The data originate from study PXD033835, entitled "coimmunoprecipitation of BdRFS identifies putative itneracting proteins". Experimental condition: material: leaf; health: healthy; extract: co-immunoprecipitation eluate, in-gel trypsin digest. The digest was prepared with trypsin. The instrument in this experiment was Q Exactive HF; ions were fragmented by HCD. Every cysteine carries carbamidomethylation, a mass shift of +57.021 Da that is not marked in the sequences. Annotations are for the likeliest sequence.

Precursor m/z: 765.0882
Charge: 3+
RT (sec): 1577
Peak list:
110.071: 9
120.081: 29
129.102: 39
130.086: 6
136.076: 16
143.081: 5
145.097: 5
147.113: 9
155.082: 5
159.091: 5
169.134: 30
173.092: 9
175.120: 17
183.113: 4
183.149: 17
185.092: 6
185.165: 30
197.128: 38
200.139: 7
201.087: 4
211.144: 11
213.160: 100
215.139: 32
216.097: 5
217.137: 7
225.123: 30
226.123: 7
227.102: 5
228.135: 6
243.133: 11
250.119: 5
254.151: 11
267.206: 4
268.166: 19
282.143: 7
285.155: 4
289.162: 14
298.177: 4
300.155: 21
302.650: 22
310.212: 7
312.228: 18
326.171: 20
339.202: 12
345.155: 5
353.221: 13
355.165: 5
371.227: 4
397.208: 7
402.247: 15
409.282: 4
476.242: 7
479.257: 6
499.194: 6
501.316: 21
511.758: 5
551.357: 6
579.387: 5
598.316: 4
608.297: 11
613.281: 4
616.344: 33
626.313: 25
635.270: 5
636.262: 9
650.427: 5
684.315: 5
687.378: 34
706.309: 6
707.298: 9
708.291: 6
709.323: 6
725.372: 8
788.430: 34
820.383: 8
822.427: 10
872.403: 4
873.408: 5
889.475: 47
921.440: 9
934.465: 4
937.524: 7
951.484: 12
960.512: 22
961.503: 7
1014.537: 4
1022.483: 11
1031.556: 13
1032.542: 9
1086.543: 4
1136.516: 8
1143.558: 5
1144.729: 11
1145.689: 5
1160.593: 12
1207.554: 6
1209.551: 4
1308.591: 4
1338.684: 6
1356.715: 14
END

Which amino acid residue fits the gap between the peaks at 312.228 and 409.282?
Observed difference: 97.054. Matching residue: proline (P). Residue mass: 97.053.

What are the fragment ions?
175.120 (y1) | 289.162 (y2) | 402.247 (y3) | 501.316 (y4) | 616.344 (y5) | 687.378 (y6) | 788.430 (y7) | 889.475 (y8) | 960.512 (y9) | 1031.556 (y10) | 1160.593 (y11) | 1356.715 (y13) | 213.160 (b2) | 312.228 (b3) | 409.282 (b4) | 579.387 (b6) | 650.427 (b7) | 1143.558 (y11-NH3) | 1032.542 (y21-NH3 2+) | 185.165 (a2) | 143.081 (int. AA) | 145.097 (int. AT-CO) | 155.082 (int. AT-H2O) | 169.134 (int. VP-CO) | 173.092 (int. AT) | 197.128 (int. VP) | 200.139 (int. LN-CO) | 201.087 (int. EA) | 227.102 (int. EP) | 228.135 (int. LN) | 268.166 (int. PVA) | 282.143 (int. VEA-H2O) | 300.155 (int. VEA) | 310.212 (int. LVP) | 326.171 (int. EPV) | 339.202 (int. PVAA) | 397.208 (int. PVEA)

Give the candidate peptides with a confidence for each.
1. VLVPVAAGTEPVEAATTADVLNR [0.99]

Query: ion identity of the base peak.
It is b2 at m/z 213.160: the first 2 residues (VL), charge 1+.

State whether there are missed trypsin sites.
No missed cleavages.

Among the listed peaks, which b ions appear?
b2, b3, b4, b6 and b7.

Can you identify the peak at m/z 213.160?
Identity of m/z 213.160: b2 - the first 2 residues (VL), charge 1+.